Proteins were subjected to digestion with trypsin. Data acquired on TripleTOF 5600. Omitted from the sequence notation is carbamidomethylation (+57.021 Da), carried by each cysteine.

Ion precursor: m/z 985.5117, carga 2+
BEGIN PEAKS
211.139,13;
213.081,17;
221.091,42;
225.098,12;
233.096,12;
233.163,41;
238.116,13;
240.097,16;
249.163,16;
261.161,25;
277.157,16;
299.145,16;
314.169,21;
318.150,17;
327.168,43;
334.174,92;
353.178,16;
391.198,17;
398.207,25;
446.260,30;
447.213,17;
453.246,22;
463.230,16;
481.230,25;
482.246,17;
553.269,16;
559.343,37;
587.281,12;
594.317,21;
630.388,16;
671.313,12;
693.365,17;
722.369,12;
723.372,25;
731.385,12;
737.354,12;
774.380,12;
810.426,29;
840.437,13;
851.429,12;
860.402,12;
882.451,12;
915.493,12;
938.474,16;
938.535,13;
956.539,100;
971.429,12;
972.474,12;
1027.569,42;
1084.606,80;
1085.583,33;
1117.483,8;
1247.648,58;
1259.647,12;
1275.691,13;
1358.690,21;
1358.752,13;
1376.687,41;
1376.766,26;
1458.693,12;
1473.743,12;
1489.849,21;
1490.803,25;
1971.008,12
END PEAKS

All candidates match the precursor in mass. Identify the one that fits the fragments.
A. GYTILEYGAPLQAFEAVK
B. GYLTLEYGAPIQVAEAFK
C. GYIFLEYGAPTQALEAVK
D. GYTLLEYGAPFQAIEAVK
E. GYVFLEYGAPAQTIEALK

C

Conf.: 99%
Fragment assignments:
m/z 221.09: b2
m/z 233.16: int. IF-CO
m/z 261.16: int. IF
m/z 314.17: int. ALE
m/z 327.17: int. PTQ
m/z 334.17: b3
m/z 446.26: y4
m/z 463.23: b4-H2O
m/z 559.34: y5
m/z 594.32: b5
m/z 630.39: y6
m/z 723.37: b6
m/z 810.43: y15-NH3(2+)
m/z 938.54: y9-H2O
m/z 956.54: y9
m/z 1027.57: y10
m/z 1084.61: y11
m/z 1247.65: y12
m/z 1358.69: y13-H2O
m/z 1376.69: y13